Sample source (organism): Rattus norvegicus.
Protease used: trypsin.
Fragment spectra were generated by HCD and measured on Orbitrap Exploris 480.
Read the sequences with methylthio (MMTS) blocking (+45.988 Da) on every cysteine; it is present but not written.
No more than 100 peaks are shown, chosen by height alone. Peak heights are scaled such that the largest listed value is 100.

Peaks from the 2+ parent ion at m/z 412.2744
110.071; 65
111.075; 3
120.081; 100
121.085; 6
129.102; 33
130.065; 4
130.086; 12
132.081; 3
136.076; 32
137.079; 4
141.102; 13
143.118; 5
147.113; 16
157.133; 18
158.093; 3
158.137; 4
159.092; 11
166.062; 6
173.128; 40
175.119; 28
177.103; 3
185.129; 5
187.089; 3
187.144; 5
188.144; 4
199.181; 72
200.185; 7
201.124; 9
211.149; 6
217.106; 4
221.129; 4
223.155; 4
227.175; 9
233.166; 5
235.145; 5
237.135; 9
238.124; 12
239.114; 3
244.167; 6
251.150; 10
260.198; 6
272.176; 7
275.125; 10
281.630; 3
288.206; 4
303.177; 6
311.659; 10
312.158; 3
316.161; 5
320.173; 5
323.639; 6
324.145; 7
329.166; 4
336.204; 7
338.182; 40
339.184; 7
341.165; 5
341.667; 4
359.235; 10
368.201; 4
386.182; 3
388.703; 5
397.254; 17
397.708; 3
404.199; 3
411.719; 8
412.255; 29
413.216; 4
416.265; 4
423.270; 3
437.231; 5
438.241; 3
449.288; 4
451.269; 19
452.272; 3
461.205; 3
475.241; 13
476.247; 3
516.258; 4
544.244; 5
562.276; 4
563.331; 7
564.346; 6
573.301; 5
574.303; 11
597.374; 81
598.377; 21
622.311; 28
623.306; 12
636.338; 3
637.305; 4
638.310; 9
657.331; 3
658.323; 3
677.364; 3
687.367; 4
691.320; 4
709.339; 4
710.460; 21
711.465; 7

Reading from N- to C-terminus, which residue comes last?
It is lysine (K).

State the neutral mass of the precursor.
822.534 Da. Working: subtract the proton mass 1.00728 from the m/z, then multiply by 2.

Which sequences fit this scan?
LISIHIK
Chance of being right: 0.95

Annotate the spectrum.
147.113 (y1), 260.198 (y2), 397.254 (y3), 597.374 (y5), 710.460 (y6), 227.175 (b2), 564.346 (b5), 129.102 (y1-H2O), 130.086 (y1-NH3), 199.181 (a2), 320.173 (internal SIH-H2O), 338.182 (internal SIH), 451.269 (internal ISIH), 110.071 (imm H), 111.075 (imm H isotope), 200.185 (a2 isotope), 339.184 (internal SIH isotope), 452.272 (internal ISIH isotope), 598.377 (y5 isotope), 711.465 (y6 isotope)

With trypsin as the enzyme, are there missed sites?
No.

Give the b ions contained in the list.
b2 and b5.

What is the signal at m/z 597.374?
The identity of the m/z 597.374 peak is y5: the last 5 residues (SIHIK), charge 1+.

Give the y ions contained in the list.
y1, y2, y3, y5 and y6.